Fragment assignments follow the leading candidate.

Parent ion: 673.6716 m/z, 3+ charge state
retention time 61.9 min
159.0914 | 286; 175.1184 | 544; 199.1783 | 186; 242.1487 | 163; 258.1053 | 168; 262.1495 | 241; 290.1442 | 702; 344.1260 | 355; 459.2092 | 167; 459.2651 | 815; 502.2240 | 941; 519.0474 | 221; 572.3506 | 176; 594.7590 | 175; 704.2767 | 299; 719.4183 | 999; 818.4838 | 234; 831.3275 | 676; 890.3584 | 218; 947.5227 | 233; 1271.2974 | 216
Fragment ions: 175.1184 y1 +R; 459.2651 y4 +GIN; 572.3506 y5 +L; 719.4183 y6 +F; 818.4838 y7 +V; 947.5227 y8 +E; 831.3275 b7; 242.1487 int. IQ; 258.1053 int. QE
First choice: QVQQEDCIQEVFLGINR
Confidence in the match: strong
Chemical formula: C86H139N25O29S
Theoretical neutral mass: 2017.9891 Da
Precursor mass error: +1.9 ppm
Share of listed intensity explained: 50%
Bonds covered: 7 of 16
From protein: Glutathione synthetase (XELAEV_18043940mg, A0A974BXN4)
Taxon: Xenopus laevis
Order taken from the database: Q1-C7, I8-Q9, G14-N16

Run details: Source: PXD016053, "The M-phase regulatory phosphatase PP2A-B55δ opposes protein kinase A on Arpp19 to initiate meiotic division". Species of origin: Xenopus laevis. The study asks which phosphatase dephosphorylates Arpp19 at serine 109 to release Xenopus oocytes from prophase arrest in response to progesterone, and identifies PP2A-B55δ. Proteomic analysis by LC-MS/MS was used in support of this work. Proteolysis was carried out with trypsin. Data acquired on Q Exactive Plus.